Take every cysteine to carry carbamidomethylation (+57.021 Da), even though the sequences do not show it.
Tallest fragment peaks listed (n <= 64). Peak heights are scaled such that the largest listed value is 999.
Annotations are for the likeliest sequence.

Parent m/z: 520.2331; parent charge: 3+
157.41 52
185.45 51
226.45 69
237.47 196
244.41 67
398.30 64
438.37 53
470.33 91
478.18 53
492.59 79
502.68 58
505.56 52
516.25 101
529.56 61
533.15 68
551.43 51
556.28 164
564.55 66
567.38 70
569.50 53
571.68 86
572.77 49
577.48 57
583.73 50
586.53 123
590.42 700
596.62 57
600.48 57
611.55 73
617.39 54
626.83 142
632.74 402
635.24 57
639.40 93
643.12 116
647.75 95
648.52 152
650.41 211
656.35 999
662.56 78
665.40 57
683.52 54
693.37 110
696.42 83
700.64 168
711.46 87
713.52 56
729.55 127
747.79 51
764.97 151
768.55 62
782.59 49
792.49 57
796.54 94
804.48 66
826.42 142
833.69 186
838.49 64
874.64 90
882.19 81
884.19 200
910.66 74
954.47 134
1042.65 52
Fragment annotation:
  711.46 y5
  826.42 y6 +D
  954.47 y7 +K
  590.42 y9^2+ +PQ
  647.75 y10^2+ +D
  729.55 y11^2+ +Y
Possible peptides:
#1 TYDPQKDFEEMR 99%
Modified residues: none | Molecular formula: C67H99N17O24S | Mass error: +0.3 ppm | Matched intensity: 17% | Backbone bonds with an ion: 6 of 11 | Source protein: Cytochrome c oxidase subunit 6C (COX6C, A0ABM5GCA5) | Location: 54-65 | Taxon: Pogona vitticeps | Observed mass: 1557.677 Da

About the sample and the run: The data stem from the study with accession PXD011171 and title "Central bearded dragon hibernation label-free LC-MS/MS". The sample is from Pogona vitticeps. Digestion was done with trypsin. Tandem mass spectra were obtained on Orbitrap Fusion Lumos. Fragment tolerance: 0.5 m/z.